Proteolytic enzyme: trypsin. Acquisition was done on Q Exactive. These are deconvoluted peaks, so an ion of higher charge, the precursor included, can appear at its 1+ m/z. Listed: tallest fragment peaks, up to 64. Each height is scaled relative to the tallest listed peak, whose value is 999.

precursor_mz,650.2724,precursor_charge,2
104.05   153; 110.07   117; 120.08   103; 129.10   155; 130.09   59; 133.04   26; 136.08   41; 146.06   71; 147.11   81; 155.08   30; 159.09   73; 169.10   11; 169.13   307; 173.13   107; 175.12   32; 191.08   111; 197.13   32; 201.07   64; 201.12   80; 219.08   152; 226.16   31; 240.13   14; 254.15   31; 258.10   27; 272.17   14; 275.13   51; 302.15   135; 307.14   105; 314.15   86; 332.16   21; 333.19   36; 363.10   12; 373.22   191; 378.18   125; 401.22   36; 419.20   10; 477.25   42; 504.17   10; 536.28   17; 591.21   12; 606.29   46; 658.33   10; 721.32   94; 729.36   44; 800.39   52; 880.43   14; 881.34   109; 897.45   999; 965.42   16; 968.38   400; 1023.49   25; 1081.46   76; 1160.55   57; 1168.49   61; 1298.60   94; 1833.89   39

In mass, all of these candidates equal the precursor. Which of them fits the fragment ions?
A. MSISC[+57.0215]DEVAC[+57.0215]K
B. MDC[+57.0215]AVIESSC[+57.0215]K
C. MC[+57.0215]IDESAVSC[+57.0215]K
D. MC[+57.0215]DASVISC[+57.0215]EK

(A)
The number of matched b and y ions is 13 for A, 3 for B, 3 for C and 2 for D.

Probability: 0.99
Matched peaks:
104.05  M immonium
129.10  y1-H2O
130.09  y1-NH3
133.04  C(cam) immonium
147.11  y1
191.08  a2
201.07  b2-H2O
219.08  b2
307.14  y2
314.15  b3-H2O
332.16  b3
363.10  internal SC[+57.0215]D
378.18  y3
419.20  b4
477.25  y4
504.17  internal C[+57.0215]DEV
606.29  y5
721.32  y6
881.34  y7
968.38  y8
1081.46  y9
1168.49  y10